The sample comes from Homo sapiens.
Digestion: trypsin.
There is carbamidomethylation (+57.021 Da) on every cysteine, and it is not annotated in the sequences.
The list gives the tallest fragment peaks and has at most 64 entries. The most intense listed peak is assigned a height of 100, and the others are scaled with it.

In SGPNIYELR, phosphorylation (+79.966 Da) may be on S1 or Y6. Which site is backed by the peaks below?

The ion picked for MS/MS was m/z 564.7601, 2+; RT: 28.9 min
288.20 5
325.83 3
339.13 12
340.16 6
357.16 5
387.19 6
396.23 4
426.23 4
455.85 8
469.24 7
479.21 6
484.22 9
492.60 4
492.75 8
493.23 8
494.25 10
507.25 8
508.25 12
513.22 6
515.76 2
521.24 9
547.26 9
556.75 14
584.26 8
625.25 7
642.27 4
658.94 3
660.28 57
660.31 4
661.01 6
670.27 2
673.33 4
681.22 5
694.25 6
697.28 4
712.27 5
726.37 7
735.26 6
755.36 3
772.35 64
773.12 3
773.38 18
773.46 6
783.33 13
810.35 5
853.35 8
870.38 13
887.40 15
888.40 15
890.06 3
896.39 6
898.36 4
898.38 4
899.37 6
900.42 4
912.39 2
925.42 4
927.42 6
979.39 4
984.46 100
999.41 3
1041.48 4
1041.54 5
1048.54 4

A modification at Y6 accounts for y4 at 660.28, y6 at 887.40 and y7 at 984.46, whereas one at S1 does not. Y6 is the site: SGPNIY(ph)ELR.

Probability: 0.99
Peaks accounted for:
288.20 y2
339.13 b4-NH3
469.24 b5
484.22 y7-NH3²⁺
521.24 y8²⁺
642.27 y4-H2O
660.28 y4
694.25 b6-H2O
712.27 b6
755.36 y5-H2O
870.38 y6-NH3
887.40 y6
888.40 y6 13C
984.46 y7
1041.48 y8